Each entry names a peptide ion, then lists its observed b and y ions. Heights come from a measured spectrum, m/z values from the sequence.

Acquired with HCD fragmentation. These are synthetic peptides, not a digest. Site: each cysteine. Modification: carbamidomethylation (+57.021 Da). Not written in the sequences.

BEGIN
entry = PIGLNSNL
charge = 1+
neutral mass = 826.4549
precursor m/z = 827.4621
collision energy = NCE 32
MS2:
211.1441 (0.270) [b2]
246.1448 (0.100) [y2]
268.1656 (1.000) [b3]
333.1768 (0.080) [y3]
381.2496 (0.390) [b4]
447.2198 (0.080) [y4]
495.2926 (0.240) [b5]
560.3038 (0.030) [y5]
582.3246 (0.180) [b6]
617.3253 (0.050) [y6]
696.3675 (0.140) [b7]
730.4094 (0.030) [y7]
END

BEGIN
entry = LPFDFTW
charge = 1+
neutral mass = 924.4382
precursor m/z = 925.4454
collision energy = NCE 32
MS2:
205.0972 (0.290) [y1]
211.1441 (0.810) [b2]
306.1448 (0.270) [y2]
358.2125 (0.250) [b3]
473.2395 (1.000) [b4]
620.3079 (0.290) [b5]
721.3555 (0.130) [b6]
812.3614 (0.310) [y6]
END

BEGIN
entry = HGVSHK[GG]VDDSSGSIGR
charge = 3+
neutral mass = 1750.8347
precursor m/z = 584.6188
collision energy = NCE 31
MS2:
175.1190 (0.040) [y1]
195.0876 (0.130) [b2]
294.1561 (0.060) [b3]
380.6961 (0.780) [b6^2]
381.1881 (0.260) [b4]
430.2303 (0.760) [b7^2]
432.2565 (0.070) [y4]
487.7438 (0.370) [b8^2]
489.2780 (0.230) [y5]
518.2470 (0.260) [b5]
545.2573 (0.460) [b9^2]
576.3100 (0.350) [y6]
588.7733 (0.200) [b10^2]
617.8047 (0.160) [y11^2]
632.2892 (0.130) [b11^2]
663.3420 (0.440) [y7]
686.3342 (0.110) [y12^2]
729.8502 (0.170) [y13^2]
760.3849 (0.100) [b6]
778.3690 (0.410) [y8]
779.3844 (0.320) [y14^2]
807.8951 (0.700) [y15^2]
893.3959 (1.000) [y9]
992.4644 (0.560) [y10]
END

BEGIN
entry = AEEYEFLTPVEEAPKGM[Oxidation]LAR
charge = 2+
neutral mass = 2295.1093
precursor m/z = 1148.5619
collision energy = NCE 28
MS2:
175.1190 (0.100) [y1]
330.1296 (0.100) [b3]
493.1929 (0.050) [b4]
622.2355 (0.150) [b5]
657.3477 (0.150) [y12^2]
707.8716 (0.100) [y13^2]
769.3039 (0.200) [b6]
788.4447 (0.200) [y7]
837.9478 (0.150) [y15^2]
882.3880 (0.200) [b7]
983.4357 (0.250) [b8]
988.5244 (0.100) [y9]
1117.5670 (0.150) [y10]
1313.6882 (1.000) [y12]
1414.7358 (0.300) [y13]
1527.8199 (0.100) [y14]
END

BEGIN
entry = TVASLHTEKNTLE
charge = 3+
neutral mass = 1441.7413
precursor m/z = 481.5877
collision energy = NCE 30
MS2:
148.0604 (0.390) [y1]
201.1234 (0.720) [b2]
261.1445 (0.130) [y2]
272.1605 (0.020) [b3]
362.1922 (0.030) [y3]
486.2433 (0.280) [y8^2]
541.2855 (0.020) [b10^2]
542.7853 (0.080) [y9^2]
586.3013 (0.130) [y10^2]
591.8093 (0.020) [b11^2]
604.3301 (0.140) [y5]
621.8199 (1.000) [y11^2]
671.3541 (0.170) [y12^2]
733.3727 (0.160) [y6]
834.4203 (0.150) [y7]
971.4792 (0.070) [y8]
END

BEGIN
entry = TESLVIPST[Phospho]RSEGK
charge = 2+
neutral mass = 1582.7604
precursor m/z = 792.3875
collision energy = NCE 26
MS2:
147.1128 (0.030) [y1]
204.1343 (0.060) [y2]
231.0975 (0.100) [b2]
318.1296 (0.110) [b3]
431.2137 (0.230) [b4]
471.2080 (0.040) [y8^2]
527.7501 (0.050) [y9^2]
530.2820 (0.430) [b5]
576.3100 (0.050) [y5]
577.2843 (0.060) [y10^2]
633.8263 (0.060) [y11^2]
643.3661 (0.150) [b6]
677.3423 (0.200) [y12^2]
941.4088 (1.000) [y8]
1054.4929 (0.400) [y9]
1153.5613 (0.150) [y10]
1353.6774 (0.030) [y12]
1380.6406 (0.060) [b12]
END

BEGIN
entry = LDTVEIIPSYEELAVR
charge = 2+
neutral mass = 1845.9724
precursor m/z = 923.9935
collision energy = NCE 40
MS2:
175.1190 (0.370) [y1]
229.1183 (0.470) [b2]
274.1874 (0.050) [y2]
330.1660 (0.460) [b3]
345.2245 (0.060) [y3]
429.2344 (0.060) [b4]
458.3085 (0.180) [y4]
532.2745 (0.010) [y9^2]
558.2770 (0.130) [b5]
587.3511 (0.140) [y5]
671.3610 (0.020) [b6]
716.3937 (0.040) [y6]
879.4570 (0.050) [y7]
966.4891 (0.070) [y8]
1063.5419 (1.000) [y9]
1176.6259 (0.260) [y10]
1289.7100 (0.150) [y11]
1418.7526 (0.140) [y12]
1517.8210 (0.010) [y13]
END

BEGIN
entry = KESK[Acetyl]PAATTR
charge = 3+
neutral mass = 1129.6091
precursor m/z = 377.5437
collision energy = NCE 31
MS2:
173.0921 (0.020) [b3^2]
175.1190 (0.270) [y1]
258.1448 (0.380) [b2]
276.1666 (0.130) [y2]
306.6712 (0.030) [b5^2]
308.6743 (0.100) [y6^2]
345.1768 (0.040) [b3]
377.2143 (0.790) [y3]
448.2514 (1.000) [y4]
515.2824 (1.000) [b4]
519.2885 (0.450) [y5]
616.3413 (0.320) [y6]
683.3723 (0.040) [b6]
END

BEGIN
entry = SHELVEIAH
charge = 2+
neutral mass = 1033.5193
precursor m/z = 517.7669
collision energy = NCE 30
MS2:
156.0768 (0.920) [y1]
225.0982 (1.000) [b2]
227.1139 (0.360) [y2]
340.1979 (0.130) [y3]
341.2001 (0.020) [y6^2]
354.1408 (0.440) [b3]
467.2249 (0.190) [b4]
469.2405 (0.140) [y4]
474.2509 (0.290) [y8^2]
566.2933 (0.150) [b5]
568.3090 (0.130) [y5]
681.3930 (0.200) [y6]
695.3359 (0.250) [b6]
808.4199 (0.110) [b7]
810.4356 (0.390) [y7]
879.4570 (0.130) [b8]
END

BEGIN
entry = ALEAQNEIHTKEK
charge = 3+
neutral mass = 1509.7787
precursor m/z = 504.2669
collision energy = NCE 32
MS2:
147.1128 (0.100) [y1]
185.1284 (0.440) [b2]
276.1554 (0.110) [y2]
314.1711 (0.060) [b3]
321.6821 (0.020) [y5^2]
378.2242 (0.020) [y6^2]
404.2504 (0.080) [y3]
442.7455 (0.020) [y7^2]
499.7669 (0.130) [y8^2]
505.2980 (0.190) [y4]
563.7962 (0.130) [y9^2]
599.3148 (0.630) [y10^2]
642.3569 (0.290) [y5]
663.8361 (1.000) [y11^2]
720.3781 (0.080) [y12^2]
755.4410 (0.150) [y6]
884.4836 (0.080) [y7]
998.5266 (0.220) [y8]
1126.5851 (0.030) [y9]
END

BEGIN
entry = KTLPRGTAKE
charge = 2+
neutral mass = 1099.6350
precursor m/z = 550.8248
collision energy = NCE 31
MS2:
148.0604 (0.120) [y1]
230.1499 (0.100) [b2]
276.1554 (0.110) [y2]
343.2340 (0.100) [b3]
413.2507 (0.040) [b8^2]
436.2534 (0.070) [y8^2]
477.2982 (1.000) [b9^2]
486.7773 (0.210) [y9^2]
505.2617 (0.030) [y5]
754.4570 (0.050) [b7]
758.4155 (0.490) [y7]
825.4941 (0.400) [b8]
871.4996 (0.390) [y8]
953.5891 (0.050) [b9]
972.5472 (0.550) [y9]
END

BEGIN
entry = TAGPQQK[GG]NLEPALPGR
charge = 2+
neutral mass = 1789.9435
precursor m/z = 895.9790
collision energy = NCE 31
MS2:
173.0921 (0.010) [b2]
175.1190 (0.070) [y1]
230.1135 (0.020) [b3]
232.1404 (0.030) [y2]
329.1932 (1.000) [y3]
442.2773 (0.100) [y4]
455.2249 (0.040) [b5]
513.3143 (0.030) [y5]
583.2834 (0.040) [b6]
610.3671 (0.930) [y6]
739.4097 (0.190) [y7]
781.4259 (0.150) [y13^2]
809.9366 (0.170) [y14^2]
825.4213 (0.070) [b7]
845.4552 (0.010) [y15^2]
852.4938 (0.110) [y8]
939.4643 (0.030) [b8]
966.5367 (0.300) [y9]
1052.5483 (0.050) [b9]
1181.5909 (0.080) [b10]
1208.6746 (0.170) [y10]
1336.7332 (0.080) [y11]
1349.6808 (0.010) [b12]
1462.7649 (0.040) [b13]
1464.7917 (0.030) [y12]
END

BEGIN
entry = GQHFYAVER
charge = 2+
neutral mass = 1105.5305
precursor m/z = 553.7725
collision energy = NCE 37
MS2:
175.1190 (0.350) [y1]
186.0873 (0.070) [b2]
304.1616 (0.060) [y2]
323.1462 (0.290) [b3]
403.2299 (0.070) [y3]
461.2325 (0.280) [y7^2]
470.2146 (0.040) [b4]
474.2671 (0.260) [y4]
633.2780 (0.020) [b5]
637.3304 (0.830) [y5]
704.3151 (0.020) [b6]
784.3988 (1.000) [y6]
921.4577 (0.280) [y7]
END